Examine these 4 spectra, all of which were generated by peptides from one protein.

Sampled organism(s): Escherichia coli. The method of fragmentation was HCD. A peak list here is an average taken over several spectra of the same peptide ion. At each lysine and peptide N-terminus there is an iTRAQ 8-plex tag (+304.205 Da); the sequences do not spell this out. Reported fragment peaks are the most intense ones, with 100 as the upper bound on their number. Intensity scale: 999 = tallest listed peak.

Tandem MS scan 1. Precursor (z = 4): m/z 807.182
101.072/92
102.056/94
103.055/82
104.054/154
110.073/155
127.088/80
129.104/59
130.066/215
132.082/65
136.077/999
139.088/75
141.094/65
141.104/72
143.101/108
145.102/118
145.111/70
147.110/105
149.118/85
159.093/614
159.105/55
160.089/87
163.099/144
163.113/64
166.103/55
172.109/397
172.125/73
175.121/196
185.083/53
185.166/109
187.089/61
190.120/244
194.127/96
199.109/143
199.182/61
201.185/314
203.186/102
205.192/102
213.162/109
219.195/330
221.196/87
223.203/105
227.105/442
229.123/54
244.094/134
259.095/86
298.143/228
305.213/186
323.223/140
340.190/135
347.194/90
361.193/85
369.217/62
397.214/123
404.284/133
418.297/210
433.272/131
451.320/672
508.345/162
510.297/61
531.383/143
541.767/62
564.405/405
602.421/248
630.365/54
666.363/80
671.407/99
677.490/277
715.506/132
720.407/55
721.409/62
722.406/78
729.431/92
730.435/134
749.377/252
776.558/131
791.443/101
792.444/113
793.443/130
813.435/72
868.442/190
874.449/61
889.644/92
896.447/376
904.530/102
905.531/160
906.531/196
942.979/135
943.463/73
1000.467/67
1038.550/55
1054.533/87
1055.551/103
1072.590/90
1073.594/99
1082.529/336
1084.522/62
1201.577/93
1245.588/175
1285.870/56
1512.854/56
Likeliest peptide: QNSDFWYFTGFNEPEAVLVLIK
Probability correct: 99%
Competing matches: -
Assignments:
101.072,immonium Q
102.056,immonium E
136.077,immonium Y
159.093,immonium W
298.143,internal PEA
305.213,whole tag
397.214,internal PEAV
433.272,b1
451.320,y1
510.297,internal PEAVL
564.405,y2
677.490,y3
749.377,b4
776.558,y4
868.442,a5
889.644,y5
896.447,b5
1054.533,a6
1055.551,a6 isotope
1082.529,b6
1245.588,b7

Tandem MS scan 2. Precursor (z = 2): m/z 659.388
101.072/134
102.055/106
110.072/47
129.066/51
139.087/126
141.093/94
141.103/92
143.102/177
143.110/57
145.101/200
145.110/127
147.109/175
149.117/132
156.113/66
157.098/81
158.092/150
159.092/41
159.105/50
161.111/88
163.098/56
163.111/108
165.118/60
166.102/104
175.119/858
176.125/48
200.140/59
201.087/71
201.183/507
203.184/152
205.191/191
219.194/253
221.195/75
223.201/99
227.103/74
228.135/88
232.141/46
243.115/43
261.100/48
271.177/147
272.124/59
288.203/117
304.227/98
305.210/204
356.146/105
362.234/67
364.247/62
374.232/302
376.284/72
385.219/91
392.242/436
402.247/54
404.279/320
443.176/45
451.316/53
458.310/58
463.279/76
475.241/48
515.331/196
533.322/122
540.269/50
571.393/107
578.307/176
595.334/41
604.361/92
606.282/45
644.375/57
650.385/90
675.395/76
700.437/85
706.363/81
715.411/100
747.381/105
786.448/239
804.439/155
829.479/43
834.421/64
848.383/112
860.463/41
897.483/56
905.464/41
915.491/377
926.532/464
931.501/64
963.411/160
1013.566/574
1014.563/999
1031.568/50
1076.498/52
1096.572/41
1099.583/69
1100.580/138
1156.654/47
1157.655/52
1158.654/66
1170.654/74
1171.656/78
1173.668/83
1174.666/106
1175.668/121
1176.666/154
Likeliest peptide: SPEEIAVLR
Probability correct: 99%
Competing matches: -
Assignments:
102.055,immonium E
158.092,y1-NH3
159.092,y1-NH3 isotope
175.119,y1
176.125,y1 isotope
271.177,y2-NH3
288.203,y2
305.210,whole tag
356.146,internal PEE
364.247,a1
392.242,b1
458.310,y4
540.269,internal PEEIA
571.393,y5
650.385,precursor-H2O²⁺
700.437,y6
747.381,b4
829.479,y7
860.463,b5
926.532,y8
931.501,b6

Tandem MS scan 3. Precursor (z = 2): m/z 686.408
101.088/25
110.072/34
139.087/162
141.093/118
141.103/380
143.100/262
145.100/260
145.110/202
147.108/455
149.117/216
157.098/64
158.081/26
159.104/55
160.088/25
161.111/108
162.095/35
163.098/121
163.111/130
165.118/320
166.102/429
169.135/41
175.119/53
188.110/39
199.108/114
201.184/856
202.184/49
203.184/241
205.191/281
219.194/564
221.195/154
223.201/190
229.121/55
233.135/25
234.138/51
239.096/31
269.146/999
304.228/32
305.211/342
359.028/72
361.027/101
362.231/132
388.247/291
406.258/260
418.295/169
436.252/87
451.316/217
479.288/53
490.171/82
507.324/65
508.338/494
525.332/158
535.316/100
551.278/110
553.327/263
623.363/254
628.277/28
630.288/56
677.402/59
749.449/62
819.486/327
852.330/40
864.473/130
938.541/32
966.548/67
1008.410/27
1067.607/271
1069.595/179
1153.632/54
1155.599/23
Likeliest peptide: TFPVN(deam)GK
Probability correct: 99%
Competing matches: -
Assignments:
305.211,whole tag
406.258,b1
451.316,y1
508.338,y2
525.332,a2
535.316,b2-H2O
553.327,b2
623.363,y3
677.402,precursor-H2O²⁺
749.449,b4
819.486,y5
864.473,b5
966.548,y6

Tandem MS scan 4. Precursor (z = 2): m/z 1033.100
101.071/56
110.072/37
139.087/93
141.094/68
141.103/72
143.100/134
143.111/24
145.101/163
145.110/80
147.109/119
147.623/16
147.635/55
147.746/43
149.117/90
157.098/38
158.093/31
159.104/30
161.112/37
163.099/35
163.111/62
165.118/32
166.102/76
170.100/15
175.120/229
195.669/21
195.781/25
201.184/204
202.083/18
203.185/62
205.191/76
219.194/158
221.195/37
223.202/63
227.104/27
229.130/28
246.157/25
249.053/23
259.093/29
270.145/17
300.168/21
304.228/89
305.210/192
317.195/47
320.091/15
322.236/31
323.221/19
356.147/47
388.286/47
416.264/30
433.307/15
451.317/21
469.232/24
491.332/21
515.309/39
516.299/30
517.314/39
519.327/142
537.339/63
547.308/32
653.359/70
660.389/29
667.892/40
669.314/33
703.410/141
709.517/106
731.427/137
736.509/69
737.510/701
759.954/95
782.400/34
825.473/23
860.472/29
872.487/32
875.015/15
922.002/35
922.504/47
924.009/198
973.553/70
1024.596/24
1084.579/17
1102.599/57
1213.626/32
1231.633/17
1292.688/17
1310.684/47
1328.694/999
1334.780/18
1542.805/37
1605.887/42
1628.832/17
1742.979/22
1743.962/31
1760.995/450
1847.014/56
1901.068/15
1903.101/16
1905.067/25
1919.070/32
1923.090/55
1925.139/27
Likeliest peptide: KPEEIEALMVAAR
Probability correct: 99%
Competing matches: -
Assignments:
158.093,y1-NH3
175.120,y1
227.104,internal PE
229.130,y2-NH3
246.157,y2
259.093,internal EE
300.168,y3-NH3
305.210,whole tag
317.195,y3
356.147,internal PEE
416.264,y4
469.232,internal PEEI
547.308,y5
660.389,y6
667.892,b6²⁺
669.314,internal PEEIEA
703.410,b7²⁺
709.517,a1
731.427,y7
737.510,b1
759.954,b8²⁺
825.473,b9²⁺
860.472,y8
875.015,b10²⁺
973.553,y9
1024.596,precursor-NH3²⁺
1084.579,y10-H2O
1102.599,y10
1213.626,y11-H2O
1231.633,y11
1310.684,y12-H2O
1328.694,y12
1334.780,b6

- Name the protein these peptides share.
  Xaa-Pro aminopeptidase (pepP, P15034).

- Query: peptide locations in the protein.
  QNSDFWYFTGFNEPEAVLVLIK (46-67), SPEEIAVLR (178-186), TFPVNGK (276-282), KPEEIEALMVAAR (427-439).

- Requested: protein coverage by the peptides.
  In residues: 51 of 441, or 12%.